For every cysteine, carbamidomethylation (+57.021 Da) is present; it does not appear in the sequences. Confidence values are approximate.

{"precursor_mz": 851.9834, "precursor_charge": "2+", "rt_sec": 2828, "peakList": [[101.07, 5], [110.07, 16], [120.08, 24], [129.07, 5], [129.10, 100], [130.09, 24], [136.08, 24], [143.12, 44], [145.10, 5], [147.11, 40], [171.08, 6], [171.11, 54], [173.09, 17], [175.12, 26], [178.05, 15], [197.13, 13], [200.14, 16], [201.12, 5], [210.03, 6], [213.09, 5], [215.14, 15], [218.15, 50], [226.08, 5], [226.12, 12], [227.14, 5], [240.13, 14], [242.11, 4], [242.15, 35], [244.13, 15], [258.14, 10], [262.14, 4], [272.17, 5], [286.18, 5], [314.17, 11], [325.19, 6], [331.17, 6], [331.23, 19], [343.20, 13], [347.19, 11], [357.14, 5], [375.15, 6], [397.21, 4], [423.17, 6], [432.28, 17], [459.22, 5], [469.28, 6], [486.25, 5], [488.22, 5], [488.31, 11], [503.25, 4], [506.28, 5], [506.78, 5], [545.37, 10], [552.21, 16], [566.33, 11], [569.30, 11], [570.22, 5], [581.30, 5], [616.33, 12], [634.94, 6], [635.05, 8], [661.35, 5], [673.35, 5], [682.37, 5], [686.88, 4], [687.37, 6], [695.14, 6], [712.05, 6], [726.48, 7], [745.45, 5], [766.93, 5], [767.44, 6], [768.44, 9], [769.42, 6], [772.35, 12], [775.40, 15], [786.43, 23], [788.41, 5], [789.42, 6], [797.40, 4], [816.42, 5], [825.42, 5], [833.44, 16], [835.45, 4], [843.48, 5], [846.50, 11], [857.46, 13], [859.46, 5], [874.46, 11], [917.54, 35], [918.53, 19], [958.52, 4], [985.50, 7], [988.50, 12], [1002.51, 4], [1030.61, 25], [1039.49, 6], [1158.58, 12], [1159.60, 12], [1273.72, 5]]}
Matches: {"AVATSDKLATAELTIAK": "99%"}
PTMs: none; Formula: C74H131N19O26; Theoretical neutral mass: 1701.9513 Da; Share of listed intensity explained: 56%; Taxon: Homo sapiens; Measured neutral mass: 1701.952 Da
Fragment annotation: 129.10 [y1-H2O], 130.09 [y1-NH3], 143.12 [a2], 145.10 [int. AT-CO], 147.11 [y1], 171.11 [b2], 173.09 [int. AT], 197.13 [int. LT-H2O], 200.14 [y2-H2O], 201.12 [y2-NH3], 215.14 [int. LT], 218.15 [y2], 242.15 [b3], 244.13 [int. DK], 286.18 [int. LAT], 314.17 [int. AEL], 325.19 [b4-H2O], 331.23 [y3], 343.20 [b4], 375.15 [int. ATSD], 432.28 [y4], 506.28 [b11-H2O^2+], 506.78 [b11-NH3^2+], 545.37 [y5], 673.35 [b7], 686.88 [b14^2+], 745.45 [y7], 766.93 [y15^2+], 768.44 [b8-H2O], 769.42 [b8-NH3], 786.43 [b8], 843.48 [precursor-NH3^2+], 846.50 [y8], 857.46 [b9], 917.54 [y9], 958.52 [b10], 1030.61 [y10], 1273.72 [y12]

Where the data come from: Taxon: Homo sapiens. Conditions of this sample: material: purified centrosomes; extract: centrosome fraction; method: nanoLC-MS/MS, Q Exactive. Digestion protease: trypsin. The experiment used HCD for fragmentation.